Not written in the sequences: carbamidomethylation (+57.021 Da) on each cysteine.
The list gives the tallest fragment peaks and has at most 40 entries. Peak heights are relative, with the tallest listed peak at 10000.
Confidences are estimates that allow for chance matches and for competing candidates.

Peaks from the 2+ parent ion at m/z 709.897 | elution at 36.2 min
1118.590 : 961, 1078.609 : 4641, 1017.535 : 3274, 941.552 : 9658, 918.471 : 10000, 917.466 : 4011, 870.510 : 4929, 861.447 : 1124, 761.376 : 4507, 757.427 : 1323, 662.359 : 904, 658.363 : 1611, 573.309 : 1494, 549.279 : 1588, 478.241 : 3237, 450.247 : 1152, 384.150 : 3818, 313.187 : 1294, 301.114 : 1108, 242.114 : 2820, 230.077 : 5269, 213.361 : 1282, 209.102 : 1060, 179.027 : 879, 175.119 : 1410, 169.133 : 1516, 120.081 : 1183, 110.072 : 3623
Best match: SGPVHALVQVAGGAR
Probability correct: 0.99
Elemental formula: C61H103N21O18
Theoretical neutral mass: 1417.7790 Da
Bonds covered: 7 of 14
Order taken from the database: S1-P3, Q9-A14
Annotated peaks: immonium H 110.07; y_1 175.12; internal HA 209.10; b_3 242.11; a_5 450.25; b_5 478.24; b_6 549.28; y_7 658.36; b_7 662.36; y_8 757.43; y_9 870.51; y_10 941.55; y_11 1078.61
Probably mixed in: DNATVGVGMGQVNR/2 at m/z 709.35, with b_2 230.08; b_3 301.11; y_5 573.31; y_7 761.38; y_9 917.47

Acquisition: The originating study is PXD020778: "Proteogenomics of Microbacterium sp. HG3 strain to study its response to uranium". Derived from Microbacterium sp. Sample conditions: strain: HG3. The protein sample was treated with trypsin for digestion. Instrument used: Q Exactive HF.